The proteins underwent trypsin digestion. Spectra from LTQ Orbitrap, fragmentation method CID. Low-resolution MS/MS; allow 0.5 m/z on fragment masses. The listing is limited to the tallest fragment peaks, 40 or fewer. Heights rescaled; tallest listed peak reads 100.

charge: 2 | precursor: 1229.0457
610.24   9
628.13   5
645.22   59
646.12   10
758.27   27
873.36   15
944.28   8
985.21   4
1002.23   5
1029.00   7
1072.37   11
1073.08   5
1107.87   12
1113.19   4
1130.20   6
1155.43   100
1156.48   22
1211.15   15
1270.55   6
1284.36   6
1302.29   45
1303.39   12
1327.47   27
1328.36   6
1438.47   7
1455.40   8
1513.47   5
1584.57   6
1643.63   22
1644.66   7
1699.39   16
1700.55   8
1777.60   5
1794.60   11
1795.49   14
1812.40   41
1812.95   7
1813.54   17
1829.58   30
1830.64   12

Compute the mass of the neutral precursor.
2456.077 Da, where the mass equals 2 times (m/z − 1.00728).

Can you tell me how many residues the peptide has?
It has 23 residues.

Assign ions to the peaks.
645.22 y5, 758.27 y6 +L, 873.36 y7 +D, 944.28 y8 +A, 1155.43 y10 +PN, 1270.55 y11 +D, 1327.47 y12 +G, 1455.40 y13 +Q, 1643.63 y15 +GM, 1829.58 y17 +GE, 1029.00 y19^2 +NI, 1072.37 y20^2 +S, 1107.87 y21^2 +A, 1002.23 b10, 1130.20 b11 +Q, 1302.29 b13 +GD, 1513.47 b15 +PN, 1584.57 b16 +A, 1699.39 b17 +D, 1812.40 b18 +L, 1438.47 y13-NH3, 610.24 b6-H2O, 985.21 b10-NH3, 1113.19 b11-NH3, 1284.36 b13-H2O, 1794.60 b18-H2O, 1795.49 b18-NH3, 646.12 y5+i, 1156.48 y10+i, 1303.39 b13+i, 1328.36 y12+i, 1644.66 y15+i, 1700.55 b17+i, 1830.64 y17+i

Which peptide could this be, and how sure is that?
  EIASNIGEGMQGDPNADLPEDER, near certain, 99%

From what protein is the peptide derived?
Pyridoxal 5'-phosphate synthase subunit PdxS (pdxS, Q9HP57, Halobacterium salinarum), residues 274 to 296.